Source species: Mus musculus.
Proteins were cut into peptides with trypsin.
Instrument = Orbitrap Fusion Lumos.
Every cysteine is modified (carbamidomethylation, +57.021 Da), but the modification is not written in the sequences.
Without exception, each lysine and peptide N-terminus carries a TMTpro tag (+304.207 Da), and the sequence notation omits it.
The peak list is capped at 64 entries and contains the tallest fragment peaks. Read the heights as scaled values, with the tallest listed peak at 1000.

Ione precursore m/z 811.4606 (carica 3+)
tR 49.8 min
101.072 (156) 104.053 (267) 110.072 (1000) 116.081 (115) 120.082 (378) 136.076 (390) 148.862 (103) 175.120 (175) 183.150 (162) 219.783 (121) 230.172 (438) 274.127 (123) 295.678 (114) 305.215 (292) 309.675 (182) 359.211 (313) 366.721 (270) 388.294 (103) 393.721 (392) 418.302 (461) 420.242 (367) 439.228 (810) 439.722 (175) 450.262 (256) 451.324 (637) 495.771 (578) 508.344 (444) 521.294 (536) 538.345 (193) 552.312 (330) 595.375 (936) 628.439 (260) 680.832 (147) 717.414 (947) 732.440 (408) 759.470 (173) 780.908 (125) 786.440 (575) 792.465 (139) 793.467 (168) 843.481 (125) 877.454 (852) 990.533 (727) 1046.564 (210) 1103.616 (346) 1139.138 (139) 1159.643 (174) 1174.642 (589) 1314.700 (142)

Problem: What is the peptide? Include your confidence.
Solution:
1) DTPVCLLAVLGEQHSGK (secure)

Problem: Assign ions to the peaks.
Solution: 101.072 = Imm-Q, 110.072 = Imm-H, 305.215 = tag ion, 366.721 = y4++, 420.242 = b1, 451.324 = y1, 508.344 = y2, 521.294 = b2, 595.375 = y3, 717.414 = b4, 732.440 = y4, 843.481 = y5-NH3, 877.454 = b5, 990.533 = b6, 1046.564 = y7, 1103.616 = b7, 1159.643 = y8, 1174.642 = b8

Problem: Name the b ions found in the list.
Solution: b1, b2, b4, b5, b6, b7 and b8.

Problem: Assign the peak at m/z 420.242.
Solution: At m/z 420.242: b1, corresponding to the first residue (D), charge 1+.

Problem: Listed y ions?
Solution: y1, y2, y3, y4, y7 and y8.